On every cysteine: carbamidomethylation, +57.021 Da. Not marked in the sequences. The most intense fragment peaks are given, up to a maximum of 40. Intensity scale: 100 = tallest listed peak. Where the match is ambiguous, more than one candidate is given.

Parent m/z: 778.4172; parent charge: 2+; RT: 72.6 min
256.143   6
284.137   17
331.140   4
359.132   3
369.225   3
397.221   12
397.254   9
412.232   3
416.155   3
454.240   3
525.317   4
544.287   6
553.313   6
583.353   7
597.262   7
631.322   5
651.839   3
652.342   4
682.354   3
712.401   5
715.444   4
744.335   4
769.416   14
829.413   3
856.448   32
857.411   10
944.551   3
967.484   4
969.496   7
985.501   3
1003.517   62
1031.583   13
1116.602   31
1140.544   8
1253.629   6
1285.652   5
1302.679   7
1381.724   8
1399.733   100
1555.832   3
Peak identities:
| m/z | ion |
|---|---|
| 397.254 | y3 +HLK |
| 583.353 | y5 +SV |
| 712.401 | y6 +E |
| 769.416 | y7 +G |
| 856.448 | y8 +S |
| 1003.517 | y9 +F |
| 1116.602 | y10 +I |
| 1302.679 | y11 +W |
| 651.839 | y11++ |
| 1399.733 | y12 +P |
| 553.313 | b5 |
| 985.501 | y9-H2O |
| 1285.652 | y11-NH3 |
| 1381.724 | y12-H2O |
| 525.317 | a5 |
| 256.143 | PW-CO internal |
| 284.137 | PW internal |
| 397.221 | PWI internal |
| 544.287 | PWIF internal |
| 631.322 | PWIFS internal |
| 652.342 | y11++ 13C |
Best candidate: GVPWIFSGESVHLK
Probability: 0.99
Mods: none; Formula: C74H110N18O19; Theoretical neutral mass: 1554.8195 Da; Bonds covered: 9 of 13; Neutral mass: 1554.820 Da; Order taken from the database: G1-V2, S10-V11, H12-K14

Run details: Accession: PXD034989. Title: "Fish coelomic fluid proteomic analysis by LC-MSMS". Protease for the digest: trypsin. Run on timsTOF Pro.